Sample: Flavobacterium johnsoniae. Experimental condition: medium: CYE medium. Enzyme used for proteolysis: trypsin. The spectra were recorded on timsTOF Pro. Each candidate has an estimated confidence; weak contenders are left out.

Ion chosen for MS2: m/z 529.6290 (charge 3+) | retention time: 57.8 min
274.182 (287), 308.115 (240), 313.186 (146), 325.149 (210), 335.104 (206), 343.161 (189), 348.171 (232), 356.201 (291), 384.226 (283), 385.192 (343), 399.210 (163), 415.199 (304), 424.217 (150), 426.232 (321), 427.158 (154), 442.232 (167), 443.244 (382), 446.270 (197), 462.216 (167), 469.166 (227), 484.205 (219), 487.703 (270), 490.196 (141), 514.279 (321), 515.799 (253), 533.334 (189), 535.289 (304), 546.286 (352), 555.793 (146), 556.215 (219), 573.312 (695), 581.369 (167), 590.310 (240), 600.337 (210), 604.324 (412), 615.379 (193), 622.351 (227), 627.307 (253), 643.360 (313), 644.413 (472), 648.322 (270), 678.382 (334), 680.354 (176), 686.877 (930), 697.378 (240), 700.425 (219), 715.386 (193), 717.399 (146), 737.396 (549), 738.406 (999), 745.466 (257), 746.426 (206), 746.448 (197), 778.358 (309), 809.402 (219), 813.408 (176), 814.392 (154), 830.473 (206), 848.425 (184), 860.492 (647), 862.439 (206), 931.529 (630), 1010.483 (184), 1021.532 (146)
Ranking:
  ITEVNVADTLKEVR [confident]
Modifications: none | Molecular formula: C68H119N19O24 | Calculated mass: 1585.8675 Da | Error: -1.5 ppm | Matched intensity: 31% | Cleavages seen: 10 of 13 | Protein match: Signal recognition particle protein (ffh, A0A1M5KVF0) | Location: 22-35 | Taxon: Flavobacterium johnsoniae | Precursor neutral mass: 1585.865 Da
Peak labels: {"274.182": "y2", "313.186": "int VNV", "325.149": "int EVN-H2O", "343.161": "int EVN", "384.226": "int VNVA", "442.232": "int EVNV", "443.244": "b4", "515.799": "y9^2", "622.351": "y11^2", "644.413": "y5", "686.877": "y12^2", "737.396": "y13^2", "745.466": "y6", "860.492": "y7", "931.529": "y8"}